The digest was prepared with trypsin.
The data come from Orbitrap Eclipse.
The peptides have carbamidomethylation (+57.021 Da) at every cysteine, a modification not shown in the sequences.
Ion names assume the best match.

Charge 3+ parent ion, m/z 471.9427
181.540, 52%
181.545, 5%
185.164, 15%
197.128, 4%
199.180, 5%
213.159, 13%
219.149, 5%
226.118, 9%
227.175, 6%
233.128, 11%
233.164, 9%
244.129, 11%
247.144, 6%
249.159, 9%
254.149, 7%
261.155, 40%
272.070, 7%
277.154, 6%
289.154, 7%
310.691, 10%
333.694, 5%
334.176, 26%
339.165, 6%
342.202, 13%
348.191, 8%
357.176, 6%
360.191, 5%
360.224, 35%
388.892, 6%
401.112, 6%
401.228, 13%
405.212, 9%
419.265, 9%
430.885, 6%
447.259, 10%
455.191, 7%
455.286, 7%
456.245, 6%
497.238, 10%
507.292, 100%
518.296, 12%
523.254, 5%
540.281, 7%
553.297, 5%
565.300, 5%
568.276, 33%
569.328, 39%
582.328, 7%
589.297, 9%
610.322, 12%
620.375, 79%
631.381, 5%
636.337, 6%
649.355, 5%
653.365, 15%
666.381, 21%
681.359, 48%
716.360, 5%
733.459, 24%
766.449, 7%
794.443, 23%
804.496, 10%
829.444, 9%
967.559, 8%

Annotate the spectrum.
261.155 (y2+) | 360.224 (y3+) | 507.292 (y4+) | 254.149 (y4++) | 620.375 (y5+) | 310.691 (y5++) | 733.459 (y6+) | 804.496 (y7+) | 967.559 (y8+) | 334.176 (b3+) | 447.259 (b4+) | 610.322 (b5+) | 681.359 (b6+) | 794.443 (b7+) | 244.129 (y2-NH3+) | 419.265 (a4+) | 582.328 (a5+) | 653.365 (a6+) | 766.449 (a7+) | 199.180 (internal LL-CO) | 219.149 (internal FV-CO) | 227.175 (internal LL) | 247.144 (internal FV) | 249.159 (internal YI-CO) | 277.154 (internal YI) | 348.191 (internal IYA) | 497.238 (internal GYIY)

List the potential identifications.
IGYIYALLFVNK (0.99)

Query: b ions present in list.
b3, b4, b5, b6 and b7.

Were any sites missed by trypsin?
Missed sites: 0.